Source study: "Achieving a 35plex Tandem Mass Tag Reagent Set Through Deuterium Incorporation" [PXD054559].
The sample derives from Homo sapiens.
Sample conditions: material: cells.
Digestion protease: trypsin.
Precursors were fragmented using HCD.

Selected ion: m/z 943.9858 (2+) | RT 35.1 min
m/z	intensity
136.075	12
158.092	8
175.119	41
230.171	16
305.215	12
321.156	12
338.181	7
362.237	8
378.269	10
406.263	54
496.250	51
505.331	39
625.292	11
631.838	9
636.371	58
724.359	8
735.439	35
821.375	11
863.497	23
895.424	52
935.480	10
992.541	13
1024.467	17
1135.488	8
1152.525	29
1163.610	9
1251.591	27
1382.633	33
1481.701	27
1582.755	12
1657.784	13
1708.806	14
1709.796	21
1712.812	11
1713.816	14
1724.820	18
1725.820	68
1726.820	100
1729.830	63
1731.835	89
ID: [+304.2071]-TVMVQEGNVESAYR
Posterior probability: 99%
Molecular formula: C74[13C]7H132N20[15N]2O27S | Monoisotopic mass: 1885.9529 Da | Precursor mass error: +2.2 ppm | Backbone bonds with an ion: 11 of 13 | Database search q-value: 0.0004
Peak assignments:
136.075 → Y immonium
158.092 → y1-NH3
175.119 → y1
305.215 → cleaved tag
321.156 → y2-NH3
338.181 → y2
378.269 → a1
406.263 → b1
496.250 → y4
505.331 → b2
625.292 → y5
636.371 → b3
724.359 → y6
735.439 → b4
821.375 → y7-NH3
863.497 → b5
895.424 → y8
992.541 → b6
1024.467 → y9
1152.525 → y10
1163.610 → b8
1251.591 → y11
1382.633 → y12
1481.701 → y13